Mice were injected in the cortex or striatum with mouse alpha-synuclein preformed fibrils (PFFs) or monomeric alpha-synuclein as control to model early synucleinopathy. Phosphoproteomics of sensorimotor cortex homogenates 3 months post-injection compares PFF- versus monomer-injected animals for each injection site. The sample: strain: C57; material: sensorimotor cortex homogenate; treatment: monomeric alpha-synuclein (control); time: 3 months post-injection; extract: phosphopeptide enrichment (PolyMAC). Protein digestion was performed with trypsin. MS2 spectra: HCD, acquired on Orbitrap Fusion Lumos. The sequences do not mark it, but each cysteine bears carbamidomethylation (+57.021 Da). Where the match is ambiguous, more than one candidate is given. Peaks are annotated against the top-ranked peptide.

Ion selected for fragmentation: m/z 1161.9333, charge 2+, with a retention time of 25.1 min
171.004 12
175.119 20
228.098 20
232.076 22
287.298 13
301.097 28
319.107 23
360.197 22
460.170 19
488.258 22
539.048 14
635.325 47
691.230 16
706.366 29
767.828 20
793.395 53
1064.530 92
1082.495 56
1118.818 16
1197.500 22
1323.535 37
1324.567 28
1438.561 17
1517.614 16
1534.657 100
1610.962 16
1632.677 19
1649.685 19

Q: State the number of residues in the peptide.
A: Peptide length = 22 residues.

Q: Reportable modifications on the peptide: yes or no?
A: Yes. Mods: phosphorylation on S11.

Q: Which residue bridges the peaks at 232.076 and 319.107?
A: They sit 87.031 apart, and that matches serine (S) (residue mass 87.032).

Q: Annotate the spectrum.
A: y1 +R at 175.119, y3 +NA at 360.197, y4 +Q at 488.258, y5 +F at 635.325, y6 +A at 706.366, y7 +S at 793.395, y10 +SSD at 1082.495, b2 +AC at 232.076, b3 +S at 319.107, b7 at 691.230, y15-H3PO4 at 1534.657, y15-H3PO4²⁺ at 767.828, y16-H3PO4 at 1649.685, b3-H2O at 301.097

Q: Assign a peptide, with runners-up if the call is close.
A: ACSAGEDPNGS[Phospho]DSSDSAFQNAR (near certain, 98%)

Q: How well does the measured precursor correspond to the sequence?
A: Since the calculated m/z is 1161.9319, the error works out to +1.2 ppm.

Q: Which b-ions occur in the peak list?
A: b2, b3 and b7.

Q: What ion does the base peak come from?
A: The ion y15-H3PO4 accounts for m/z 1534.657: the last 15 residues (PNGSDSSDSAFQNAR), charge 1+ after loss of phosphoric acid.